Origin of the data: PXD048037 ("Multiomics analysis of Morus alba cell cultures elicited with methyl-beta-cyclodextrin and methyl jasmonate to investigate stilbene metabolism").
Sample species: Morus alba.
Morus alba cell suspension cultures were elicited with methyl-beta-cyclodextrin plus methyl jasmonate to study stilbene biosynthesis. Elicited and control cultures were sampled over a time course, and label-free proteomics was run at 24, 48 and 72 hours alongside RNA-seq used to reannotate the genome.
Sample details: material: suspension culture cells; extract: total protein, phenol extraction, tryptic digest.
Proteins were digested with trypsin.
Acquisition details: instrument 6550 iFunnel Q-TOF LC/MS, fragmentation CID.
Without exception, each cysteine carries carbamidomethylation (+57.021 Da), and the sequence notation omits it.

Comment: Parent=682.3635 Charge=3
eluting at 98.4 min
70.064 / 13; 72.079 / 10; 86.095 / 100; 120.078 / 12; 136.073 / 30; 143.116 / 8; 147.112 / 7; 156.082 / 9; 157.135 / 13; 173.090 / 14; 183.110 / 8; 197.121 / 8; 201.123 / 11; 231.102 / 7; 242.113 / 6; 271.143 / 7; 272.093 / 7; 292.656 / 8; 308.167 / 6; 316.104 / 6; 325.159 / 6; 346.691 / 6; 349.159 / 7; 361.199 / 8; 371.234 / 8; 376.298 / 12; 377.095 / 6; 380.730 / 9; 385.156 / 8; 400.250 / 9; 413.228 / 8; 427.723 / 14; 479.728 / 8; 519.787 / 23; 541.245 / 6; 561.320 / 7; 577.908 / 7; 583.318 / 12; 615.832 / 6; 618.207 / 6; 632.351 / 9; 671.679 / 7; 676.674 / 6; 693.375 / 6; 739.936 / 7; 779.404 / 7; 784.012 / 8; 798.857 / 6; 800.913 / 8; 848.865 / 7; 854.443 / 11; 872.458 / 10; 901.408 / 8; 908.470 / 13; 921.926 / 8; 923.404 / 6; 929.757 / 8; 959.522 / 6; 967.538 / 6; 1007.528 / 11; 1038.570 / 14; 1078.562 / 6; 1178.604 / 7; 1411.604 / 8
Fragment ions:
72.079 → V immonium
86.095 → L/I immonium
120.078 → F immonium
308.167 → b3
361.199 → y2
427.723 → b9^2
519.787 → b11^2
561.320 → y4
632.351 → y5
854.443 → b9
908.470 → y7
967.538 → b10
1007.528 → y8
1038.570 → b11
1078.562 → y9
Candidates:
1. HAVVLGGGYIAVEFASIWR (90%)
Modified residues: none | Theoretical neutral mass: 2044.0894 Da | Mass error: -10.1 ppm | Bond coverage: 8 of 18 | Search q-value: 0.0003 | Neutral mass: 2044.069 Da | Order not shown by the fragments: H1-V3, V4-Y9, E13-F14, S16-I17, W18-R19